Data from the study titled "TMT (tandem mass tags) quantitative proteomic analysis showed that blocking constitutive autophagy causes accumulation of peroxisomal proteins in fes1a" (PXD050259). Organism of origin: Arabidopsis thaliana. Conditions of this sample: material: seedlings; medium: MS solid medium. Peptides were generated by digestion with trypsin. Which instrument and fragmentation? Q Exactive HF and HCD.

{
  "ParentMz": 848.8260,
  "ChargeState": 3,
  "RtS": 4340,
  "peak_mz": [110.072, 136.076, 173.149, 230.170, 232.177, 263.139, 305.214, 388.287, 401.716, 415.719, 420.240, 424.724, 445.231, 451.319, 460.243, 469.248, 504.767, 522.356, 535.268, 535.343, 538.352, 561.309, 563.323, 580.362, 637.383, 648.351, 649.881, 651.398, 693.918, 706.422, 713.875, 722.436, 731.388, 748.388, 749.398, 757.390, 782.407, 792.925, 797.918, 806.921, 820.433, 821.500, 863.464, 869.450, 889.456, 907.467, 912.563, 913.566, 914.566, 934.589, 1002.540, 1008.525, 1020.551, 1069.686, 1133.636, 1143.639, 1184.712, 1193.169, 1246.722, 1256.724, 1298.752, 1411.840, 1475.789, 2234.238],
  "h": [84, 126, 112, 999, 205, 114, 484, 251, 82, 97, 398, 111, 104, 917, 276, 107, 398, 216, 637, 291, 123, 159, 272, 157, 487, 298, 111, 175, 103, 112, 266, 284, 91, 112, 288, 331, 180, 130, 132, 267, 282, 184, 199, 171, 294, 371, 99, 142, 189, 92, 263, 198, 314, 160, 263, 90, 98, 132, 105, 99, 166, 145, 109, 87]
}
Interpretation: [+304.2071]-DDLTASLILNDK[+304.2071]GEK[+304.2071]
Confidence: high
Monoisotopic mass: 2543.4628 Da; Error: -2.6 ppm; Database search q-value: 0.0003; Order taken from the database: none
Assigned peaks: 305.214: whole tag; 420.240: b1+; 451.319: y1+; 535.268: b2+; 535.343: y4++; 580.362: y2+; 637.383: y3+; 648.351: b3+; 649.881: y6++; 706.422: y7++; 731.388: b4-H2O+; 749.398: b4+; 820.433: b5+; 889.456: b6-H2O+; 907.467: b6+; 1002.540: b7-H2O+; 1020.551: b7+; 1069.686: y4+; 1133.636: b8+; 1184.712: y5+; 1246.722: b9+; 1298.752: y6+; 1411.840: y7+; 1475.789: b11+
Looks chimeric with: [+304.2071]-DGK[+304.2071]TDWDSVIVAEAK[+304.2071], charge 3, m/z 849.48; its peaks: 522.356: y2+; 651.398: y3+; 722.436: y4+; 821.500: y5+; 934.589: y6+